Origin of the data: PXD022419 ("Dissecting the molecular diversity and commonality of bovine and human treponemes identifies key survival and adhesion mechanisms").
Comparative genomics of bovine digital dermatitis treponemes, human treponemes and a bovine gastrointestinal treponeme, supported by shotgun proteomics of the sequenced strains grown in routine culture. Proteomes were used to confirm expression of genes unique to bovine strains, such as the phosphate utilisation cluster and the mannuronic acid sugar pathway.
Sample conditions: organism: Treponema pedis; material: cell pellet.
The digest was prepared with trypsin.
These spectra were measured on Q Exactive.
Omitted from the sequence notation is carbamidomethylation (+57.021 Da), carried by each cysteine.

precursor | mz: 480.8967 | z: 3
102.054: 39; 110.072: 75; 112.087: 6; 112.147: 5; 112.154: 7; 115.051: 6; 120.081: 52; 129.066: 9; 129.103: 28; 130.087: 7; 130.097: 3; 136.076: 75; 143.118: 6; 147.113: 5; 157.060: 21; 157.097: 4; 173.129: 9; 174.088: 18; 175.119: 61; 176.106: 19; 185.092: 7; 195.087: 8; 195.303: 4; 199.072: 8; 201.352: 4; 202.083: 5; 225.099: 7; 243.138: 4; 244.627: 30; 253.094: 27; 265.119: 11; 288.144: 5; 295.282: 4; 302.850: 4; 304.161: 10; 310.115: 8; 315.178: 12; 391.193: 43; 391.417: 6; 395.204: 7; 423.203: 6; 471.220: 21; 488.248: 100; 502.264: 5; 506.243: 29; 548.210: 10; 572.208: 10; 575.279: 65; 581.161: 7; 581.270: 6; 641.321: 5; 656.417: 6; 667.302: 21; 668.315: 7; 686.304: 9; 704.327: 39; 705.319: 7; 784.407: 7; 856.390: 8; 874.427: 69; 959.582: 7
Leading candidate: NSLDHGIESPSER
Probability: 99%
Mods: none; Mass error: +2.9 ppm; Explained intensity: 62%
Annotation: 102.054 imm E, 110.072 imm H, 112.087 imm R-17, 157.097 internal SP-28, 174.088 a2, 175.119 y1, 185.092 internal SP, 195.087 internal HG, 202.083 b2, 225.099 internal DH-28, 244.627 y4(2+), 253.094 internal DH, 288.144 y5(2+), 304.161 y2, 310.115 internal DHG, 391.193 y3, 471.220 y4-17, 488.248 y4, 506.243 y9(2+), 575.279 y5, 686.304 y6-18, 704.327 y6, 874.427 y8